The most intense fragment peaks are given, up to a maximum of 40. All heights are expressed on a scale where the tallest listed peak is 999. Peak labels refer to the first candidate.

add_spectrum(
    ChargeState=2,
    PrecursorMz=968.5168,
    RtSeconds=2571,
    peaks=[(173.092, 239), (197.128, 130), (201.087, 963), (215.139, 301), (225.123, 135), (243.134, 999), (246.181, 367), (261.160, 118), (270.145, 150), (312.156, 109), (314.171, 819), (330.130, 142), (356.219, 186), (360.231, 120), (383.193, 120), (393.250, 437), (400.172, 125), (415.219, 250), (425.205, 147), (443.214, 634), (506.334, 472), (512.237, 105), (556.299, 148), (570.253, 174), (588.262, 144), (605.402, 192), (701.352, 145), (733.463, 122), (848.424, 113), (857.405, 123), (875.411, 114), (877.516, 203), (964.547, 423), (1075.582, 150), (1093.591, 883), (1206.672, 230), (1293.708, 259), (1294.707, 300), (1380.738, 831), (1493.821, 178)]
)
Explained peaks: 173.09: a2 | 201.09: b2 | 215.14: EL-CO internal | 225.12: EL-H2O internal | 243.13: EL internal | 246.18: y2 | 261.16: LF internal | 314.17: b3 | 356.22: LEI internal | 360.23: VLF internal | 393.25: y3 | 415.22: a4 | 425.21: b4-H2O | 443.21: b4 | 506.33: y4 | 556.30: b5 | 605.40: y5 | 733.46: y6 | 877.52: y8 | 964.55: y9 | 1075.58: y10-H2O | 1093.59: y10 | 1206.67: y11 | 1293.71: y12 | 1294.71: y12 iso1 | 1380.74: y13 | 1493.82: y14
Possible identities: {"AELEISSIESGSQVLFVK": "99%"}
Calculated mass: 1935.0201 Da
Precursor error: -0.5 ppm
Matched intensity: 86%
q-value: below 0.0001
Protein match: T9SS type A sorting domain-containing protein (Fjoh_3108, A5FF99)

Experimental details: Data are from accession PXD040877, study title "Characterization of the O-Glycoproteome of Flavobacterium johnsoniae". The sample originates from Flavobacterium johnsoniae UW101. The sample: strain: UW101; extract: SDS-PAGE gel bands, trypsin digest. The proteins underwent trypsin digestion. Instrument used: Orbitrap Fusion Lumos.